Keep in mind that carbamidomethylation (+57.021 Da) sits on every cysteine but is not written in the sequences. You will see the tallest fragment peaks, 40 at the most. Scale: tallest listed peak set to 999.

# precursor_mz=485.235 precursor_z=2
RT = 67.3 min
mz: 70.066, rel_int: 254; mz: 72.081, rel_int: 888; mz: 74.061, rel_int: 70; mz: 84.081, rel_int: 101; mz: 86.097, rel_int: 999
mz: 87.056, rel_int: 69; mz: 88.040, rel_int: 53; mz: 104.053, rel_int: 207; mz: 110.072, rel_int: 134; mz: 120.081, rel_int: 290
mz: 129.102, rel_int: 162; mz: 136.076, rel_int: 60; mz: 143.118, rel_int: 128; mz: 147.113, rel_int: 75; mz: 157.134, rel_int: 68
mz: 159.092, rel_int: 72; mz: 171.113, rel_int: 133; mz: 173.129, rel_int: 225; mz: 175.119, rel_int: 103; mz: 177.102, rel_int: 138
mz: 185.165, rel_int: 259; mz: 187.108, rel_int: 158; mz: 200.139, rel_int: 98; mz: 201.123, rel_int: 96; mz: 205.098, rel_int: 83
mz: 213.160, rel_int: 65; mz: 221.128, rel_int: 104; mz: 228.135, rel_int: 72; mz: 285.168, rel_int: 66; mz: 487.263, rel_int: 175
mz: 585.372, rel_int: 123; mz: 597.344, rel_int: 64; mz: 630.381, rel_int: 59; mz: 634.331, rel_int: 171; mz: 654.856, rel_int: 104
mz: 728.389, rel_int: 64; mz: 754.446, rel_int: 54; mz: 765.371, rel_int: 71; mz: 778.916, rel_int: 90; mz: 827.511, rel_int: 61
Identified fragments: 120.081: imm. F | 70.066: imm. P | 104.053: imm. M | 487.263: y5 | 634.331: y6 | 177.102: a2 | 175.119: y1 | 205.098: b2 | 765.371: y7 | 74.061: imm. T
Peptide call: GFMFGGTPR [80%]; else another sequence or form [20%]
Measured neutral mass: 968.455 Da

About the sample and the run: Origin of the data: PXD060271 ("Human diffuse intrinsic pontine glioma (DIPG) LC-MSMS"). Species of origin: Homo sapiens. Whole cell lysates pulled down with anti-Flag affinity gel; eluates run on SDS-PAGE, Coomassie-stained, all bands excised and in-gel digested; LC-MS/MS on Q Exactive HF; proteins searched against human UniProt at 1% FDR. Sample details: material: cells; extract: anti-Flag immunoprecipitation. Digestion enzyme: trypsin. Fragmentation: HCD; instrument: Q Exactive HF.